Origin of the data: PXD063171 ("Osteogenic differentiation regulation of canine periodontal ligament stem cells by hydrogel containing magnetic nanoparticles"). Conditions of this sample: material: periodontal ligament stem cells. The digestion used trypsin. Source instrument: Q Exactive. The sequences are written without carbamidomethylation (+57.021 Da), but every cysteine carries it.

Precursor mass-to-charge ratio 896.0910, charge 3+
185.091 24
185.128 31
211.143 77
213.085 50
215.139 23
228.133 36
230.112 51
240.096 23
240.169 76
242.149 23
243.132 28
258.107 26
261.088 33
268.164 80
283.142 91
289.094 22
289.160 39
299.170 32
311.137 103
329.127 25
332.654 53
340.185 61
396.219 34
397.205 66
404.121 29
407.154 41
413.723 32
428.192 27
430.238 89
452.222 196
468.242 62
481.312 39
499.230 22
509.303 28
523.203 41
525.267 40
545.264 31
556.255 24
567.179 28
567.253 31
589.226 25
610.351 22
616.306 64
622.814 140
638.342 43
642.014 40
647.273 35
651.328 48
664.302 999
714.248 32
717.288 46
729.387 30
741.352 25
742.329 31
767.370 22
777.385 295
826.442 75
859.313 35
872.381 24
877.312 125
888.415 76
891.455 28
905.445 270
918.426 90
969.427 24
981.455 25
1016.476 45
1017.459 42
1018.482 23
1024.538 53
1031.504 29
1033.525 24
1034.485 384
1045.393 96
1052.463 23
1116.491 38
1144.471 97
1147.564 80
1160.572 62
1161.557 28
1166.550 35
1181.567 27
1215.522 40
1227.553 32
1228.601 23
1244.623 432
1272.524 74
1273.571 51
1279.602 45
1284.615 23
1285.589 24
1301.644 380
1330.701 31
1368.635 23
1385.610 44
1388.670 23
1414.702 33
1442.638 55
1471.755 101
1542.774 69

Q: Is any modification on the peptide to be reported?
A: No reportable modification.

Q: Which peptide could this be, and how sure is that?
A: YFYDQCPAVAGLGPIEQLPDYNR
ID confidence: very strong, 99%

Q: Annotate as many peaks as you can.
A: y5 664.302; y10 1244.623; y8 1034.485; y11 1301.644; y6 777.385; y7 905.445; y3 452.222; y10 2+ 622.814; b6 877.312; b2 311.137; y13 1471.755; b9 1144.471; b8 1045.393; a2 283.142; internal PAV 268.164; y9 1147.564; internal PI 211.143; y7-NH3 888.415; b11 1272.524; y14 1542.774; internal GPIE 397.205; internal PIEQ 468.242; internal PIE 340.185; b13 1442.638; y5 2+ 332.654; internal EQ-CO 230.112; internal PD 213.085; y11 2+ 651.328; b5 717.288; y8-H2O 1016.476; b12 1385.610; y8-NH3 1017.459; internal YDQ 407.154; b10 1215.522; y2 289.160; internal VAG 228.133; y5-NH3 647.273; b6-H2O 859.313; internal PAVAG 396.219; internal AVAG 299.170; y4 567.253; internal DQC 404.121; internal PAVAGL 509.303; internal IE 243.132; internal CPAV 428.192; internal EQ 258.107; b4 589.226; internal CPA 329.127; internal PD-CO 185.091; y11-NH3 1284.615; internal EQ-H2O 240.096; internal QL 242.149; internal IE-CO 215.139; internal QC 289.094

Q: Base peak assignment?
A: The peak at m/z 664.302 is assigned to y5, which represents the last 5 residues (PDYNR), charge 1+.

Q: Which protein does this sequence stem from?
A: Cytochrome b-c1 complex subunit 1, mitochondrial (UQCRC1, A0A8P0NEI5), residues 449 to 471.